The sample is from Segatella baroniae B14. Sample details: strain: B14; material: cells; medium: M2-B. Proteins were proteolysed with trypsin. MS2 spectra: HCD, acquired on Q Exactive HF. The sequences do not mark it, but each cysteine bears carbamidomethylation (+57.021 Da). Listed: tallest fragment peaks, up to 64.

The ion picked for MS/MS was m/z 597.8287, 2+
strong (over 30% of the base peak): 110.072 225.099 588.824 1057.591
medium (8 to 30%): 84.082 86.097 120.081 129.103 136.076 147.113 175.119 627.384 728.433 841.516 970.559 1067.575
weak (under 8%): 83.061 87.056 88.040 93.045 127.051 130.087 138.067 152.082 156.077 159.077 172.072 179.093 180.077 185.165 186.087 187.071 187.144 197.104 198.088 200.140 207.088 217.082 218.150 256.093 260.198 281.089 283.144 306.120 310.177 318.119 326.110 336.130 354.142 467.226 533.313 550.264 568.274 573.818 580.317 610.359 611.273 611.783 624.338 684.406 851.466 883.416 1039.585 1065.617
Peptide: HSELTPILER
Posterior probability: 99%
Matched intensity: 64% | Bonds covered: 6 of 9 | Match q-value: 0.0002 | From protein: Endoglucanase 1 (PBR_1769, D8DW58) | Protein positions: 323-332 | Taxon: Segatella baroniae | Measured neutral mass: 1193.643 Da
Fragment annotation: y1 = 175.119, y5 = 627.384, y6 = 728.433, y7 = 841.516, y8 = 970.559, y9 = 1057.591, b2 = 225.099, b3 = 354.142, b4 = 467.226, b5 = 568.274, y5-NH3 = 610.359, y9-H2O = 1039.585, b2-H2O = 207.088, b3-H2O = 336.130, b5-H2O = 550.264, a2 = 197.104, parent-H2O^2+ = 588.824, int. SE = 217.082, immonium L/I = 86.097, immonium H = 110.072